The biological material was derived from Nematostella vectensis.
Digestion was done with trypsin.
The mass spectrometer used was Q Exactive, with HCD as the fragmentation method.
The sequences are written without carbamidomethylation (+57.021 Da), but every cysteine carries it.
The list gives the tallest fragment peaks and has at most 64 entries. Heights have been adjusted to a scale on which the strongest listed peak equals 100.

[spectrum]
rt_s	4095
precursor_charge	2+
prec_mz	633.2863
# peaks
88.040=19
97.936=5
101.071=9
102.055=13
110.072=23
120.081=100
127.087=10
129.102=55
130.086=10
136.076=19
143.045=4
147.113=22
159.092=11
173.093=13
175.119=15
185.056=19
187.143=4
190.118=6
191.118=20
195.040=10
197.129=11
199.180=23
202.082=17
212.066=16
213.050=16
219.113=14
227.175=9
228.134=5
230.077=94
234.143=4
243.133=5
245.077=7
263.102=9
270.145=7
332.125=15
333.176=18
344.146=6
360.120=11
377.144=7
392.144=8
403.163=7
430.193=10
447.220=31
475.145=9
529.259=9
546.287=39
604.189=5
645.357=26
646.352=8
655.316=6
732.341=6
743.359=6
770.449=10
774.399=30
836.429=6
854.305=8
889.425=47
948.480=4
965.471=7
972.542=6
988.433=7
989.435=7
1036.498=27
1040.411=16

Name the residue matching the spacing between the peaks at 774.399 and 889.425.
The spacing comes out at 115.026. That corresponds to aspartate (D), residue mass 115.027.

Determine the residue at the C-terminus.
K (lysine).

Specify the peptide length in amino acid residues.
Length: 11 residues.

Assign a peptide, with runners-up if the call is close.
1) DNFDEVVNGEK (99%)

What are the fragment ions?
| m/z | ion |
|---|---|
| 88.040 | a1 |
| 102.055 | Imm-E |
| 120.081 | Imm-F |
| 129.102 | y1-H2O |
| 130.086 | y1-NH3 |
| 147.113 | y1 |
| 202.082 | a2 |
| 212.066 | b2-H2O |
| 213.050 | b2-NH3 |
| 230.077 | b2 |
| 245.077 | internal DE |
| 263.102 | internal FD |
| 333.176 | y3 |
| 344.146 | internal DEV |
| 360.120 | b3-NH3 |
| 377.144 | b3 |
| 392.144 | internal FDE |
| 430.193 | y4-NH3 |
| 447.220 | y4 |
| 475.145 | b4-NH3 |
| 529.259 | y5-NH3 |
| 546.287 | y5 |
| 604.189 | b5-NH3 |
| 645.357 | y6 |
| 774.399 | y7 |
| 889.425 | y8 |
| 1036.498 | y9 |

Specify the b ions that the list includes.
b2 and b3.

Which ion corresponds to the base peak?
The peak at m/z 120.081 is Imm-F: the immonium ion of phenylalanine.

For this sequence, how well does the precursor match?
m/z (calc) = 633.2859; error = +0.7 ppm.